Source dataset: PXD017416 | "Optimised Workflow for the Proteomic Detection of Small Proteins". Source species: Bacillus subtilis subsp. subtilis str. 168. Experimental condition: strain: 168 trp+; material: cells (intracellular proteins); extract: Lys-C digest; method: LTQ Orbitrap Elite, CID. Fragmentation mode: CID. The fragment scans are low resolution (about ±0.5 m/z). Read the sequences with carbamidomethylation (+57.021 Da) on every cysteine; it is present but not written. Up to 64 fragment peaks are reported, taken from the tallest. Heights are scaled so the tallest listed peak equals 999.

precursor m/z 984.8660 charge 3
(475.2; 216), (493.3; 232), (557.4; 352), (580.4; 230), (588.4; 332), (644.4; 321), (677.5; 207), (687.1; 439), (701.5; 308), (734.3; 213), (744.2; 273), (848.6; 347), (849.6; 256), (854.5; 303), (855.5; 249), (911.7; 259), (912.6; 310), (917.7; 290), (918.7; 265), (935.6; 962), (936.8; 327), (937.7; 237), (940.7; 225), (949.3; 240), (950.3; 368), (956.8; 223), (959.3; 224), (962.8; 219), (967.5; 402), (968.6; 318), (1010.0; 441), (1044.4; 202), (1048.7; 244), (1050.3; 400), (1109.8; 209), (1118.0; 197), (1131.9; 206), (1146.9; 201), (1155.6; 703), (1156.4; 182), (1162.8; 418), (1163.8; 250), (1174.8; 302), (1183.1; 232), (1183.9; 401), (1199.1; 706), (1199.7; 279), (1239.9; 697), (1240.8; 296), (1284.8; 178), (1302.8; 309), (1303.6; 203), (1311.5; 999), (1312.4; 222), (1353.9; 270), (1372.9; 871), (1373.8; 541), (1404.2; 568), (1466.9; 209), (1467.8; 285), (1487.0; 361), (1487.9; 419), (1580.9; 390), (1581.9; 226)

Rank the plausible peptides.
AIM[Oxidation]PGASPIGSGQGILNPLNLSFIIEQAK
How sure: good, 95%

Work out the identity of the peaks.
475.2 = y(4) | 557.4 = b(6) | 588.4 = y(5) | 644.4 = b(7) | 677.5 = b(15)²⁺ | 687.1 = y(12)²⁺ | 701.5 = y(6) | 734.3 = b(16)²⁺ | 744.2 = y(13)²⁺ | 848.6 = y(7) | 854.5 = b(9) | 917.7 = y(8)-H2O | 935.6 = y(8) | 936.8 = y(8)+i | 940.7 = y(17)-H2O²⁺ | 1010.0 = b(21)²⁺ | 1044.4 = b(22)-H2O²⁺ | 1048.7 = y(9) | 1050.3 = y(20)²⁺ | 1155.6 = y(22)²⁺ | 1162.8 = y(10) | 1163.8 = y(10)+i | 1199.1 = y(23)²⁺ | 1239.9 = b(25)²⁺ | 1311.5 = y(26)²⁺ | 1353.9 = b(15) | 1372.9 = y(12) | 1373.8 = y(12)+i | 1404.2 = b(28)²⁺ | 1466.9 = b(16) | 1487.0 = y(13) | 1487.9 = y(13)+i | 1580.9 = b(17) | 1581.9 = b(17)+i